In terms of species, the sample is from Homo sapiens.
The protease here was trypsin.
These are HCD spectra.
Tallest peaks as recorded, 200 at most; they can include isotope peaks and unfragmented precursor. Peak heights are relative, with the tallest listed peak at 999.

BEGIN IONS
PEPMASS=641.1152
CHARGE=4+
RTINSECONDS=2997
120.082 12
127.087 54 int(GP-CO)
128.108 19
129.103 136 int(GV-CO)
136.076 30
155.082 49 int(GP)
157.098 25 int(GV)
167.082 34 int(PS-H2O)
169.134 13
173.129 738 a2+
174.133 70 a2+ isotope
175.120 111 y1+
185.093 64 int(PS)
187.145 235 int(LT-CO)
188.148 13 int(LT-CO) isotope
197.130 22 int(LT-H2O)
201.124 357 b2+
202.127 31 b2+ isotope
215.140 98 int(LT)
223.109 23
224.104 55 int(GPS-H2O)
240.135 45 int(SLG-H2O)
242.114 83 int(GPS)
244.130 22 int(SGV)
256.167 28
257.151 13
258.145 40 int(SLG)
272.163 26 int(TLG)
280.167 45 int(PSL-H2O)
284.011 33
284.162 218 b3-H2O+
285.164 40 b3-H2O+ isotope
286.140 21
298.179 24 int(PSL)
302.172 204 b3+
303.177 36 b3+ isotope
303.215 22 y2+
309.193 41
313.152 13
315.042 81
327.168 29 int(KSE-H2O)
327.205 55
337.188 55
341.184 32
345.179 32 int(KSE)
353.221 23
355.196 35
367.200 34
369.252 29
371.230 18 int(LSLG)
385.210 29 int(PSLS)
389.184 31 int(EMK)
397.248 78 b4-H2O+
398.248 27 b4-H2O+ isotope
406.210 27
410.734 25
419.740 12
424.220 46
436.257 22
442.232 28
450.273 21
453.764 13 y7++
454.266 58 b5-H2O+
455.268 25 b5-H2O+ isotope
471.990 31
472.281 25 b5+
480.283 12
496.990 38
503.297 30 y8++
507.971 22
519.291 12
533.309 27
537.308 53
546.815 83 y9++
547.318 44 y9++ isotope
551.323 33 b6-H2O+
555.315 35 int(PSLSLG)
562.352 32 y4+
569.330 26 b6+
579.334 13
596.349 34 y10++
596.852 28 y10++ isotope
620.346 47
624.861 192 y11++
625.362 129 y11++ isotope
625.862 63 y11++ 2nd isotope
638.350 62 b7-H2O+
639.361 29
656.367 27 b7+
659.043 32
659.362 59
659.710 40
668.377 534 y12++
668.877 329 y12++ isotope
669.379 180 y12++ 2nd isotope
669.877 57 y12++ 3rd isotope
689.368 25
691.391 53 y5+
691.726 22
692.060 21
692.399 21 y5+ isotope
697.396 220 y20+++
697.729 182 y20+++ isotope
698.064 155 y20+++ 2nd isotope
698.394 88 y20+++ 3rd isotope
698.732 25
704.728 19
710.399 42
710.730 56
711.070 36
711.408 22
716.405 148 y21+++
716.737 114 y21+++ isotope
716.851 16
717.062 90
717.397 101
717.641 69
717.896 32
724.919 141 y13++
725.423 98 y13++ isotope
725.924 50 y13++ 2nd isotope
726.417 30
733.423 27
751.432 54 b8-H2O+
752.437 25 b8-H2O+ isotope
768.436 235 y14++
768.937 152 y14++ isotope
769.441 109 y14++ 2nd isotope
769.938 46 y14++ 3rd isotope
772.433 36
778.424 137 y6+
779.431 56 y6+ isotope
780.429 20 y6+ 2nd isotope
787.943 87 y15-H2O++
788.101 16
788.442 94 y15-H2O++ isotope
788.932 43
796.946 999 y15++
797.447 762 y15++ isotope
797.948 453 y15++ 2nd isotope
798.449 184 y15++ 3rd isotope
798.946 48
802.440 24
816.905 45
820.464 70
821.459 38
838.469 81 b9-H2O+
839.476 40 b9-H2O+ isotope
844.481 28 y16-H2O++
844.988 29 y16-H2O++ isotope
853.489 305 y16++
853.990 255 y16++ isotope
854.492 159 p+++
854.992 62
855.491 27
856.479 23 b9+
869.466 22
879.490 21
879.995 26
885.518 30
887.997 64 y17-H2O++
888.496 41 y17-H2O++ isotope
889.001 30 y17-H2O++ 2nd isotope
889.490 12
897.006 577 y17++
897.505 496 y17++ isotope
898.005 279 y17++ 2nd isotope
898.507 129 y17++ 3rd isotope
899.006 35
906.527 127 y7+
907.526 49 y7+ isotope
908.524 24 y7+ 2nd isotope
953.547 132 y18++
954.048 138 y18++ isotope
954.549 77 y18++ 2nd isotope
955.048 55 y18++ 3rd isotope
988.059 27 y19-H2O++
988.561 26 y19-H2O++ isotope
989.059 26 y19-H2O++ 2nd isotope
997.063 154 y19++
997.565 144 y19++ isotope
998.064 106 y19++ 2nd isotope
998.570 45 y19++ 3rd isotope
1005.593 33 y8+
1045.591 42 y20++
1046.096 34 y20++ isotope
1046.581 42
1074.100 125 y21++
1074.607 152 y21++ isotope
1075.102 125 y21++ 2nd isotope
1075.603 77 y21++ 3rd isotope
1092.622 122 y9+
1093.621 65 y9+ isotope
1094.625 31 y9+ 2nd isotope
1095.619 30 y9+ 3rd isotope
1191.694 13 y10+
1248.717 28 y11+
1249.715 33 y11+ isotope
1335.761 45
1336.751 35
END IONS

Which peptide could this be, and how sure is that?
SLTLGPSLSLGSISGVSVKSEMKKR
Confidence: 99%
Alternatives: none close